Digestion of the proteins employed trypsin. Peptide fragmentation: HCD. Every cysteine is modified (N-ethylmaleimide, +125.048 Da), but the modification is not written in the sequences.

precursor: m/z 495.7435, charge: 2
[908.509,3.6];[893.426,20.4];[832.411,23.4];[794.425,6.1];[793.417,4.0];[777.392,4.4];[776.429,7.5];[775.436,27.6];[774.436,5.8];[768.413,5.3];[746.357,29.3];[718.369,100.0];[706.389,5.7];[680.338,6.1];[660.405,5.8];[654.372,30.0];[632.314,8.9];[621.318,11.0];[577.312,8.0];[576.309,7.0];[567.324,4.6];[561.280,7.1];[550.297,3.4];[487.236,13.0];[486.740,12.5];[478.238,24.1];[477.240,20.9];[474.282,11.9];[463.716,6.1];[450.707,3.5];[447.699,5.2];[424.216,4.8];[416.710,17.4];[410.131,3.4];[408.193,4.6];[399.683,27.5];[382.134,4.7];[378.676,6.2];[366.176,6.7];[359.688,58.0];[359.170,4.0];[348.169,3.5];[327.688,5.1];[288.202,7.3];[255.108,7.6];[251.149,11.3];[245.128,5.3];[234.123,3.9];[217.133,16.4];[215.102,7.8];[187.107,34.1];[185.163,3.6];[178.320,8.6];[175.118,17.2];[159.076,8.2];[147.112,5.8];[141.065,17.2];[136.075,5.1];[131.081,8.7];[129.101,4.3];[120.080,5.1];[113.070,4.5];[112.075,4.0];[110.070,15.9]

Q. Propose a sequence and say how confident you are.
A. {"GTNPM[Oxidation]WLR": "confident, 99%"}

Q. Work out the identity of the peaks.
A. a2 at 131.081, b2-H2O at 141.065, b2 at 159.076, y1 at 175.118, b3-H2O at 255.108, y2 at 288.202, y5-CH4SO^2+ at 327.688, y5^2+ at 359.688, y6-NH3^2+ at 408.193, y6^2+ at 416.710, y3 at 474.282, precursor-H2O^2+ at 486.740, precursor-NH3^2+ at 487.236, y4 at 621.318, y5-CH4SO at 654.372, y5 at 718.369, y6-CH4SO at 768.413, y6 at 832.411

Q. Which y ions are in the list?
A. y1, y2, y3, y4, y5 and y6.